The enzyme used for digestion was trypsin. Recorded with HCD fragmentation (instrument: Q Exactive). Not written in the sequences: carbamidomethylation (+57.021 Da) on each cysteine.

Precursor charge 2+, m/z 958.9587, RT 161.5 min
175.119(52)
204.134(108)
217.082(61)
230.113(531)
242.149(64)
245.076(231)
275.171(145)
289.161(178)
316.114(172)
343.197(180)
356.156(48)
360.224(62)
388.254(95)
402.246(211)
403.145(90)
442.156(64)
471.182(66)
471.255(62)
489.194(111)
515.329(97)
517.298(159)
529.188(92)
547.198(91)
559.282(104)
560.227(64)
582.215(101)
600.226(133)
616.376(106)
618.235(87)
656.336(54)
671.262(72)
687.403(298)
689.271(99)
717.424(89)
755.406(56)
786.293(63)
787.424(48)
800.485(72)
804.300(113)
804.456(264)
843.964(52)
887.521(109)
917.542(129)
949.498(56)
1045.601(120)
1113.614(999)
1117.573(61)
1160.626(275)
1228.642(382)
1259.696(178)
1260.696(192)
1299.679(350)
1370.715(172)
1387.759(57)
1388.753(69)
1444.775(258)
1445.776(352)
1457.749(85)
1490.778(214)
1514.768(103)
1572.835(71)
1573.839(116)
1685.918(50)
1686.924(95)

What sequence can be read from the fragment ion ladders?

The 2+ precursor ion, m/z 958.9587, has neutral mass 1915.903 Da.

We read the y series from the C-terminus, starting from water plus a proton (19.018):
y2 204.134: +185.116 = possibly G + K (order not shown)
y3 275.171: +71.037 = A
y4 388.254: +113.083 = L/I
y5 517.298: +129.044 = E
y7 687.403: +170.105 = possibly A + V, or G + L/I (order not shown)
y8 800.485: +113.082 = L/I
y9 887.521: +87.036 = S
y11 1113.614: +226.093 = possibly E + P (order not shown)
y12 1228.642: +115.028 = D
y13 1299.679: +71.037 = A
y14 1370.715: +71.036 = A
y15 1457.749: +87.034 = S
y16 1514.768: +57.019 = G
Delta mass, final y ion to intact peptide (MH+): 402.14 = residues not identified by this step

From the N-terminus, the b series, with one proton (1.007) as its origin:
b2 245.076: +244.069 = possibly D + E, or M(+15.99) + P (order not shown)
b3 316.114: +71.038 = A
b4 403.145: +87.031 = S
b6 547.198: +144.053 = possibly G + S (order not shown)
b7 618.235: +71.037 = A
b8 689.271: +71.036 = A
b9 804.300: +115.029 = D

The steps fix {244.069}ASGSAAD{226.093}SL{170.105}ELA{185.116}, where a mass stands for residues that they leave open. L is written for L/I.

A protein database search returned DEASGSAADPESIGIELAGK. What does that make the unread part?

- DE: calculated 244.070, observed 244.069
- PE: calculated 226.095, observed 226.093
- GI: calculated 170.106, observed 170.105
- GK: calculated 185.116, observed 185.116
Peptide mass: 1915.901 Da (calculated).

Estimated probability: 0.99
Marked peaks:
204.134 y2
217.082 a2
242.149 int LAG
245.076 b2
275.171 y3
316.114 b3
388.254 y4
403.145 b4
442.156 b5-H2O
517.298 y5
529.188 b6-H2O
547.198 b6
600.226 b7-H2O
618.235 b7
671.262 b8-H2O
687.403 y7
689.271 b8
786.293 b9-H2O
800.485 y8
804.300 b9
887.521 y9
1113.614 y11
1228.642 y12
1299.679 y13
1370.715 y14
1457.749 y15
1514.768 y16
Another precursor seems to contribute: TQLQGQVDQLSTTIINR (2+), giving y1 175.119, b2 230.113, y2 289.161, b3 343.197, y3 402.246, b4 471.255, y4 515.329, y5 616.376, b6 656.336, y6 717.424, b7 755.406, y7 804.456, y8 917.542, y9 1045.601, y10 1160.626, y11 1259.696, y12 1387.759, y13 1444.775, y14 1572.835, y15 1685.918